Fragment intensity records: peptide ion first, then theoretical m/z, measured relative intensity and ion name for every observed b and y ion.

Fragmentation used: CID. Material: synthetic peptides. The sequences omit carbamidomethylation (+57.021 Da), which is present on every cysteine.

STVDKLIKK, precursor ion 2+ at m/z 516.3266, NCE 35
147.11 6 y1
189.09 17 b2
275.21 18 y2
288.16 1 b3
315.24 3 y5^2
372.75 3 y6^2
388.29 10 y3
403.18 32 b4
422.29 53 y7^2
443.27 4 b8^2
472.81 18 y8^2
501.38 25 y4
531.28 12 b5
629.47 64 y5
644.36 39 b6
744.50 45 y6
757.45 100 b7
843.57 40 y7
885.54 52 b8

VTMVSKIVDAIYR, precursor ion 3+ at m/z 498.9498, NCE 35
175.12 3 y1
201.12 10 b2
261.66 3 y4^2
319.17 2 y5^2
332.16 2 b3
338.18 4 y2
368.70 4 y6^2
380.23 2 b7^2
425.25 3 y7^2
429.76 8 b8^2
431.23 4 b4
451.27 20 y3
487.27 11 b9^2
489.29 26 y8^2
522.30 5 y4
532.81 10 y9^2
579.33 2 b11^2
582.34 20 y10^2
637.33 12 y5
646.36 1 b6
647.86 100 y11^2
660.87 2 b12^2
698.39 15 y12^2
736.40 3 y6
759.44 5 b7
858.51 1 b8

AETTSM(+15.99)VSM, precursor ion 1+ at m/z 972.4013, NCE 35
336.16 4 y3
403.18 2 b4
483.19 11 y4
490.21 3 b5
570.23 12 y5
637.25 18 b6
671.27 9 y6
736.32 100 b7
772.32 25 y7
823.35 57 b8

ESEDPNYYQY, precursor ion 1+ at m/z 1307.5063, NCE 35
473.20 2 y3
636.27 6 y4
672.25 4 b6
750.31 1 y5
835.31 55 b7
847.36 79 y6
962.39 23 y7
998.37 94 b8
1091.43 13 y8
1126.43 100 b9

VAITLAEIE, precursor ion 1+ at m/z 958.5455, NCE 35
385.24 1 b4
498.33 6 b5
569.37 7 b6
574.31 2 y5
675.36 4 y6
698.41 61 b7
788.44 2 y7
811.49 100 b8

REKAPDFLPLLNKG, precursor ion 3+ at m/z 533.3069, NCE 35
204.13 2 y2
243.15 3 b4^2
286.15 3 b2
291.67 1 b5^2
318.18 4 y3
321.20 28 y6^2
349.19 26 b6^2
377.74 4 y7^2
414.25 6 b3
422.72 8 b7^2
431.26 10 y4
451.28 9 y8^2
479.26 81 b8^2
485.28 14 b4
508.79 5 y9^2
527.79 4 b9^2
544.35 7 y5
557.32 4 y10^2
582.34 2 b5
584.33 14 b10^2
592.84 3 y11^2
640.87 9 b11^2
641.40 100 y6
656.88 2 y12^2
697.36 20 b6
721.41 2 y13^2
754.48 8 y7
761.94 2 b13^2
844.43 3 b7
901.55 7 y8
957.52 15 b8

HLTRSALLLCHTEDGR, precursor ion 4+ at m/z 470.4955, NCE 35
175.12 5 y1
199.12 3 b5^3
222.79 11 b6^3
232.14 90 y2
251.15 25 b2
254.65 8 b4^2
289.13 5 y5^2
298.17 5 b5^2
329.82 2 y8^3
333.69 8 b6^2
335.88 2 b9^3
347.17 10 y3
357.66 16 y6^2
367.51 3 y9^3
389.22 5 b10^3
390.23 16 b7^2
405.20 2 y10^3
428.88 10 y11^3
434.91 26 b11^3
437.68 8 y7^2
446.77 20 b8^2
457.89 13 y12^3
476.21 7 y4
494.22 7 y8^2
503.31 28 b9^2
511.60 10 b13^3
543.61 92 y14^3
549.95 100 b14^3
550.76 52 y9^2
568.95 3 b15^3
577.26 61 y5
581.31 51 y15^3
583.33 31 b10^2
595.33 5 b5
607.30 3 y10^2
642.82 5 y11^2
651.86 8 b11^2
666.37 3 b6
686.34 3 y12^2
714.32 8 y6
779.45 5 b7
874.35 2 y7
892.54 3 b8
1005.62 2 b9

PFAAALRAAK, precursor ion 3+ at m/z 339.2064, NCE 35
147.11 3 y1
218.15 4 y2
245.13 11 b2
279.69 1 y5^2
289.19 2 y3
316.17 13 b3
350.73 10 y7^2
364.22 3 b7^2
386.25 100 y8^2
399.73 9 b8^2
435.25 9 b9^2
445.29 3 y4
458.24 2 b5
459.78 68 y9^2
558.37 2 y5
629.41 5 y6
700.45 2 y7

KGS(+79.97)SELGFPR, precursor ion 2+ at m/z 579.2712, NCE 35
175.12 8 y1
186.12 13 b2
272.17 54 y2
285.10 3 b5^2
295.18 2 y5^2
341.64 7 b6^2
353.12 9 b3
359.70 2 y6^2
403.21 3 y7^2
419.24 45 y3
440.15 4 b4
443.69 4 b8^2
476.26 100 y4
486.71 11 y8^2
492.22 2 b9^2
515.22 22 y9^2
569.20 3 b5
589.35 49 y5
682.28 18 b6
718.39 16 y6
739.30 10 b7
805.42 61 y7
886.37 39 b8
972.42 18 y8
983.42 5 b9
1029.44 17 y9

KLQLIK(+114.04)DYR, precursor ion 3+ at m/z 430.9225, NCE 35
175.12 4 y1
227.11 2 y3^2
242.19 7 b2
298.71 3 b5^2
338.18 100 y2
348.18 88 y4^2
370.24 12 b3
404.72 35 y5^2
419.78 26 b6^2
453.21 55 y3
461.26 31 y6^2
477.29 61 b7^2
483.33 48 b4
525.29 7 y7^2
558.82 2 b8^2
581.83 18 y8^2
596.41 63 b5
695.35 49 y4
808.43 2 y5
921.52 1 y6

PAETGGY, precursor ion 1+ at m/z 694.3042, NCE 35
239.10 13 y2
296.12 15 y3
298.14 100 b3
397.17 61 y4
399.19 95 b4
456.21 50 b5
513.23 73 b6
526.21 37 y5
597.25 23 y6

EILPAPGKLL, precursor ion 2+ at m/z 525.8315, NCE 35
243.13 26 b2
245.19 9 y2
348.23 35 y7^2
356.22 36 b3
373.28 2 y3
403.74 2 b8^2
404.77 17 y8^2
430.30 3 y4
453.27 3 b4
460.28 22 b9^2
461.31 2 y9^2
598.39 3 y6
695.45 100 y7
806.48 8 b8
808.53 14 y8
919.56 5 b9